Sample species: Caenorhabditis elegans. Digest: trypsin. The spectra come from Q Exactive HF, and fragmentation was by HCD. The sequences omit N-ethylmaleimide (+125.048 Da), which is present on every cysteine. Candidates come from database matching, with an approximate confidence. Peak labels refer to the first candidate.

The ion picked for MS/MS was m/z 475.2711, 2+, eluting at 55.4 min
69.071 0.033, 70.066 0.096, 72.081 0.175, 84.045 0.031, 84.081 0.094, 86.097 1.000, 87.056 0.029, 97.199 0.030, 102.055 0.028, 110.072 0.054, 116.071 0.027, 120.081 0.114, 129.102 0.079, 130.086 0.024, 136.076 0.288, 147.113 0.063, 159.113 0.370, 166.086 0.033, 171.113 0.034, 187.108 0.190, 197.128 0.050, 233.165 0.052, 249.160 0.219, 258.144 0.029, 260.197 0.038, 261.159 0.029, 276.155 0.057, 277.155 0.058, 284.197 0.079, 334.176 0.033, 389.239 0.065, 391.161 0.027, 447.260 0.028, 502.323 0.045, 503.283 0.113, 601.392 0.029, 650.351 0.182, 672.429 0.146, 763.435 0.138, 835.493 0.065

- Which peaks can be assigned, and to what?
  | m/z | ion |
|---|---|
| 72.081 | immonium V |
| 84.045 | immonium E-H2O |
| 84.081 | immonium K-NH3 |
| 86.097 | immonium L/I |
| 102.055 | immonium E |
| 120.081 | immonium F |
| 129.102 | y1-H2O+ |
| 130.086 | y1-NH3+ |
| 147.113 | y1+ |
| 159.113 | a2+ |
| 187.108 | b2+ |
| 233.165 | internal IF-CO |
| 260.197 | y2+ |
| 261.159 | internal IF |
| 389.239 | y3+ |
| 391.161 | internal FGGE |
| 447.260 | b4+ |
| 503.283 | y5+ |
| 650.351 | y6+ |
| 763.435 | y7+ |

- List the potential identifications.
  #1 SVIFGGEIK 0.99

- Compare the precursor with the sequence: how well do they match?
  Against the calculated m/z of 475.2713, the error is -0.4 ppm.

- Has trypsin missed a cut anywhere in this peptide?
  Missed sites: 0.

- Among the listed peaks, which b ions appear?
  b2 and b4.

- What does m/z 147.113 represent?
  Ion y1+ is the peak at m/z 147.113: the last residue (K), charge 1+.